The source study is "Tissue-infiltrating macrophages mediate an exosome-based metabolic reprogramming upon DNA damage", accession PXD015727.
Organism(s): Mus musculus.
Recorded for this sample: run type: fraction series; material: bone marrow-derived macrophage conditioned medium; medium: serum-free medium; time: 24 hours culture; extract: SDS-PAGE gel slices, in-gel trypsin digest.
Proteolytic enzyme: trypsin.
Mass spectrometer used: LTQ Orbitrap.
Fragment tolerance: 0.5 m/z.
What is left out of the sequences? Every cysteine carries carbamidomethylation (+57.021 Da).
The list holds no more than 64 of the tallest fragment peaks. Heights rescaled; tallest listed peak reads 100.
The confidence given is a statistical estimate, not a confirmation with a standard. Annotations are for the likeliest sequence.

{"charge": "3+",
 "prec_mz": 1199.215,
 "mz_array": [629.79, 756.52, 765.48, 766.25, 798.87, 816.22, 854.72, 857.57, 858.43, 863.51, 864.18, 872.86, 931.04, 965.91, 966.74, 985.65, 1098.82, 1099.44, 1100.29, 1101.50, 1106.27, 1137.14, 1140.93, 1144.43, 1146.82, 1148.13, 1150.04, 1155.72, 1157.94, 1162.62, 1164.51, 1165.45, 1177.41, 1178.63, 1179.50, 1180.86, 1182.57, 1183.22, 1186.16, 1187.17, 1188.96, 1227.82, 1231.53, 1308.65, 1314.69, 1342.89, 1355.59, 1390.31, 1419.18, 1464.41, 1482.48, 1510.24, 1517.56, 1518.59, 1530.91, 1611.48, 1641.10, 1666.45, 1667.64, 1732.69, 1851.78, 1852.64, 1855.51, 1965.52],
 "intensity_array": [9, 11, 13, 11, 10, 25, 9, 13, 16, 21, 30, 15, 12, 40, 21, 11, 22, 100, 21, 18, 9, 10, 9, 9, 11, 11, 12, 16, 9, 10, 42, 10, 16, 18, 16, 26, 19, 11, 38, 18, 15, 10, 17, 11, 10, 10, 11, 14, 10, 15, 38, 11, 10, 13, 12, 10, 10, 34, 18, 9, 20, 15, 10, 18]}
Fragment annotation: [(1666.45, "y17+"), (1965.52, "y19+ +LW"), (765.48, "b13++"), (965.91, "b16++ +TLW"), (1231.53, "b21++"), (1482.48, "b26++"), (1517.56, "b27++ +A"), (1308.65, "b23-H2O++")]
Assignment: DSTLIM(+15.99)QLLRDNLTLWTSDTQGDEAEAGEGGEN
Reliability: fairly confident, 90%
PTMs: oxidation on M6
Theoretical neutral mass: 3594.6268 Da
Matched intensity: 16%
Bonds covered: 6 of 32
Neutral mass: 3594.623 Da
Residues whose order the peaks leave open: D1-L13, L15-W16, T17-Q21, G22-E26, G28-N33